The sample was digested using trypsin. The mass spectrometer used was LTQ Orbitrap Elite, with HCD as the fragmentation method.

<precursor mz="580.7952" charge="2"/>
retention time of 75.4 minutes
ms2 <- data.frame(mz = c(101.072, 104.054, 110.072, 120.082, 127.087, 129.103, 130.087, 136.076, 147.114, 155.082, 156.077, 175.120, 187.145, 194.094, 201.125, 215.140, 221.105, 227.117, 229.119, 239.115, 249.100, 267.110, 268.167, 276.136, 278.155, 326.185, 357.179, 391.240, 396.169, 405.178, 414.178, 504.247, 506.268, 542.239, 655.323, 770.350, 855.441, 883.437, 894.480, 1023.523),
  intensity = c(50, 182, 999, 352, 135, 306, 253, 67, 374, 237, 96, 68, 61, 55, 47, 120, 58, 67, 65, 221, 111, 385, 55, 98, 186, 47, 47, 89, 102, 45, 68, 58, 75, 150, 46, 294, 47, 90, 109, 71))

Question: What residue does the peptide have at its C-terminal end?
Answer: Lysine, K.

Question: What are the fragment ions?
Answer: y1 at 147.114; y2 at 278.155; y3 at 391.240; y4 at 506.268; y7 at 894.480; y8 at 1023.523; b2 at 267.110; b3 at 414.178; b4 at 542.239; b5 at 655.323; b6 at 770.350; b7 at 883.437; y1-H2O at 129.103; y1-NH3 at 130.087; b2-H2O at 249.100; b3-H2O at 396.169; a2 at 239.115; a7 at 855.441; int. ID-CO at 201.125; int. ID at 229.119; int. FQ at 276.136; int. QID at 357.179; int. EFQ at 405.178; int. FQID at 504.247; imm(Q) at 101.072; imm(M) at 104.054; imm(H) at 110.072; imm(F) at 120.082

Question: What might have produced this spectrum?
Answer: HEFQIDLMK
Probability correct: 0.99